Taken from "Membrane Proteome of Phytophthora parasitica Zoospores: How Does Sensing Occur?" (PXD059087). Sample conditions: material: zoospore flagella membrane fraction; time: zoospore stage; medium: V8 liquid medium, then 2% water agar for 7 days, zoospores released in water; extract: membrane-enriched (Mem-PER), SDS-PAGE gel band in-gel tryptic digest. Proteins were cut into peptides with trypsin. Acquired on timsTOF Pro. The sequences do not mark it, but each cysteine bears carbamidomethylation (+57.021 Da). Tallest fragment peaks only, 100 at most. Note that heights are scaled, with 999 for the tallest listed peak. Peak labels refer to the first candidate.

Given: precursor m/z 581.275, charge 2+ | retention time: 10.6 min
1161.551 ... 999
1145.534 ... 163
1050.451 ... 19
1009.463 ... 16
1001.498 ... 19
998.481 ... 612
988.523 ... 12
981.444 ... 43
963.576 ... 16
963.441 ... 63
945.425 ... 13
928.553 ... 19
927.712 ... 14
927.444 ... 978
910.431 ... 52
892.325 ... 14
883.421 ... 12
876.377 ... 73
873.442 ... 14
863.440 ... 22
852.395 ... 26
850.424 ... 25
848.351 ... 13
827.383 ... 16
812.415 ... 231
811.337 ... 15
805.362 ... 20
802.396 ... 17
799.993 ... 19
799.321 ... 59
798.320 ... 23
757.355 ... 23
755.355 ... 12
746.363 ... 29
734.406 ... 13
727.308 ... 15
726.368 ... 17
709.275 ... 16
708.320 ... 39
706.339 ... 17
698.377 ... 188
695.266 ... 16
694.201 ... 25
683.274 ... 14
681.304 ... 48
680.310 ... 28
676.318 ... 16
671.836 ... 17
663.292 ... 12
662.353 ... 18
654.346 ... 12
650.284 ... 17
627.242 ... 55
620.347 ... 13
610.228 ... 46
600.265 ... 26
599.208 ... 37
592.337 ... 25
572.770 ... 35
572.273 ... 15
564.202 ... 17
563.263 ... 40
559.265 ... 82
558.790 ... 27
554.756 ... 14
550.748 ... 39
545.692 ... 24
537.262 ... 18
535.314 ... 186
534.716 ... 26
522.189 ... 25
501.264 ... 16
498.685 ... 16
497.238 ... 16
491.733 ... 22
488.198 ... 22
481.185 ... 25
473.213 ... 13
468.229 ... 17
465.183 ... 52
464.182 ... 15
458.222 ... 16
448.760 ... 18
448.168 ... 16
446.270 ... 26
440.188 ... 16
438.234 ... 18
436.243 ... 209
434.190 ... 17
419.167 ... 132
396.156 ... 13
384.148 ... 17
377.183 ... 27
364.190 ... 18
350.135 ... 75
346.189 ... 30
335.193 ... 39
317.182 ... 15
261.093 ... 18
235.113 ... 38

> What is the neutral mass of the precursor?
Evaluating 2 × (m/z − 1.00728) gives 1160.535 Da.

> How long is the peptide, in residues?
Residue count: 10.

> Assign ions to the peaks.
ion	m/z
y3 +TSK	335.19
y4 +T	436.24
y5 +V	535.31
y6 +Y	698.38
y7 +N	812.42
y8 +D	927.44
y9 +A	998.48
b3 +YAD	350.14
b4 +N	464.18
b5 +Y	627.24
y3-H2O	317.18
y9-NH3	981.44
parent-H2O++	572.27
parent	1161.55
int YVT	364.19
int NYV	377.18

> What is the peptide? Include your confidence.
{"YADNYVTTSK": 0.99}

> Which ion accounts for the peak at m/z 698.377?
The peak at m/z 698.377 is the ion y6, which here means the last 6 residues (YVTTSK), charge 1+.

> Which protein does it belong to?
Phospholipid-transporting ATPase (L914_05883, W2NQL7), residues 28 to 37; the same sequence is also encoded elsewhere (other genes: 4).